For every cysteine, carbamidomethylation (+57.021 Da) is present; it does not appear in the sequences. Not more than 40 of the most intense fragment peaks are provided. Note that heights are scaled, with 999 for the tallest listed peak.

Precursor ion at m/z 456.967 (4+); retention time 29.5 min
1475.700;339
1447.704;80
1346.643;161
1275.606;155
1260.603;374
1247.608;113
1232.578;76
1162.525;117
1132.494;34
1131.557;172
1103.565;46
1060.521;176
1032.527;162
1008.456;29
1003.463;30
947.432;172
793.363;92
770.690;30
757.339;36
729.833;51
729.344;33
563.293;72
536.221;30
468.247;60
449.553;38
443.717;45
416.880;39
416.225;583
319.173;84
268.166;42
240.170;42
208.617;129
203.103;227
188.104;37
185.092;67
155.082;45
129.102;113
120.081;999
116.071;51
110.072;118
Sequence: NTKESSSHHPGIAEFPS [90%]
Mods: none; Elemental formula: C78H117N23O28; Bond coverage: 6 of 16; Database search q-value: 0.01; Species: Homo sapiens
Labelled peaks:
| m/z | ion |
|---|---|
| 120.08 | imm(F) |
| 1475.70 | b14 |
| 203.10 | y2 |
| 1346.64 | b13 |
| 1275.61 | b12 |
| 110.07 | imm(H) |
| 1162.53 | b11 |
| 1247.61 | a12 |
| 185.09 | y2-H2O |
| 468.25 | internal PGIAE |
| 729.83 | b14-NH3^2+ |
| 155.08 | internal PG |
| 268.17 | internal PGI |
| 449.55 | b13^3+ |
| 188.10 | a2 |
| 729.34 | b14-H2O^2+ |
| 1008.46 | b9 |

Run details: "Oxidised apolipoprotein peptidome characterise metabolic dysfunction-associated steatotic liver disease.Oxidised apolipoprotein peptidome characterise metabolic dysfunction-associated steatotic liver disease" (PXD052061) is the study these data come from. organism=Homo sapiens. Conditions of this sample: material: serum. Was there a digestion step? No, the peptides were measured without protease treatment. The instrument in this experiment was Q Exactive.